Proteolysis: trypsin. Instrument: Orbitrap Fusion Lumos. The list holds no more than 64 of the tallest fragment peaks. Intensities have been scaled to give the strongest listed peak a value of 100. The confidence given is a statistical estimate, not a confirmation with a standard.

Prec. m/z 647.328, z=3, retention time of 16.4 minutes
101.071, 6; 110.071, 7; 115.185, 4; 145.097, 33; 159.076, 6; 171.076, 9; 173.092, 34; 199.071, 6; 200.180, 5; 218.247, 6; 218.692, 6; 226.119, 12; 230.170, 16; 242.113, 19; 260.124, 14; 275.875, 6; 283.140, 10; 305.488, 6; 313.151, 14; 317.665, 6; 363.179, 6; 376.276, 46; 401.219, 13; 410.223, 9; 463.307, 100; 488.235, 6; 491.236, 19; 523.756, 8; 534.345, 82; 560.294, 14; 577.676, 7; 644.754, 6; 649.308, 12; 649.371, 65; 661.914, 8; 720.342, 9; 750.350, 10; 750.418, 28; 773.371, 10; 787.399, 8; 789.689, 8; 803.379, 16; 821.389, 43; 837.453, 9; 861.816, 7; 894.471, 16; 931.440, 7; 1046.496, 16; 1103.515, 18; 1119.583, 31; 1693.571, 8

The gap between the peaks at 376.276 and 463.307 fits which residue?
The two peaks differ by 87.031; this matches serine (S), residue mass 87.032.

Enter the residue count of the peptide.
It has 19 residues.

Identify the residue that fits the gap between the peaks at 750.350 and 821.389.
Gap 71.039: alanine (A), residue mass 71.037.

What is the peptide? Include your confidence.
TASAPQHGAPGAGSTDASK(tmt) (0.99)

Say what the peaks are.
101.071 = immonium Q; 110.071 = immonium H; 145.097 = a2; 159.076 = int. AS; 173.092 = b2; 226.119 = int. PQ; 230.170 = intact tag; 242.113 = b3-H2O; 260.124 = b3; 283.140 = int. GAPG; 313.151 = b4-H2O; 363.179 = int. PQH; 376.276 = y1; 410.223 = y6-H2O²⁺; 463.307 = y2; 488.235 = b11²⁺; 491.236 = int. PQHGA; 523.756 = b12²⁺; 534.345 = y3; 560.294 = y10²⁺; 649.371 = y4; 750.350 = b8; 750.418 = y5; 803.379 = b9-H2O; 821.389 = b9; 837.453 = y6; 894.471 = y7; 1046.496 = b12; 1103.515 = b13; 1119.583 = y10